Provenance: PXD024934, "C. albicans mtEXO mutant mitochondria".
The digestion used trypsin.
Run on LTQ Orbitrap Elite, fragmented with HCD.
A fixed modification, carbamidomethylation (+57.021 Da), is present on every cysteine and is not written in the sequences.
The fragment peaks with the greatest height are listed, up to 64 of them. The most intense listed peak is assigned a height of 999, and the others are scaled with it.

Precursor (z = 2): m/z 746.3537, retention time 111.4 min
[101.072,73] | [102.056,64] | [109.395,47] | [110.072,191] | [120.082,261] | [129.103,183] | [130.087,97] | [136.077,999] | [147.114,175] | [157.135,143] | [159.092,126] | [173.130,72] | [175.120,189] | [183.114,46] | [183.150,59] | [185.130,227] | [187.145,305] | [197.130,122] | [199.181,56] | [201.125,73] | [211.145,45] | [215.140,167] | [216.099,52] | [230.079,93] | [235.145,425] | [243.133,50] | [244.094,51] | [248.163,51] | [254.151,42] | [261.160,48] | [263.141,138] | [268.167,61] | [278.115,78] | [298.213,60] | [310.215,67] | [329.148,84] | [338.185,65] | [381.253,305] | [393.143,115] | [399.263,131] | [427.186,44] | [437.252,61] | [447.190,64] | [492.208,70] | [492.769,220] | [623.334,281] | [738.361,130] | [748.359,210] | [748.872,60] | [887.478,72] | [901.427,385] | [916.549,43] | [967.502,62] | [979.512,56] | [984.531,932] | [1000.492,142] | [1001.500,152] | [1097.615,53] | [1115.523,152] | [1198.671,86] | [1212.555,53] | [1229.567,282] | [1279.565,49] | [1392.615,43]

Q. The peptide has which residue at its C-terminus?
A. R, arginine.

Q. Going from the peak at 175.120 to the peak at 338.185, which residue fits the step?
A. Observed 163.065, residue mass 163.063, matched to tyrosine (Y).

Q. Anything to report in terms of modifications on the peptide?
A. Negative.

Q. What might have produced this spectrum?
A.
#1 VYNDVYDWVYR - very high

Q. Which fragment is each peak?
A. 136.077 = Imm-Y; 159.092 = Imm-W; 175.120 = y1; 235.145 = a2; 263.141 = b2; 329.148 = int NDV; 338.185 = y2; 393.143 = int YND; 437.252 = y3; 492.208 = b4; 623.334 = y4; 738.361 = y5; 901.427 = y6; 1000.492 = y7; 1001.500 = y7 iso1; 1115.523 = y8; 1229.567 = y9

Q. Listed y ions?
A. y1, y2, y3, y4, y5, y6, y7, y8 and y9.

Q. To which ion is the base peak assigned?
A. m/z 136.077 is labelled Imm-Y, which refers to the immonium ion of tyrosine.

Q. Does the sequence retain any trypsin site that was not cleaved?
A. No.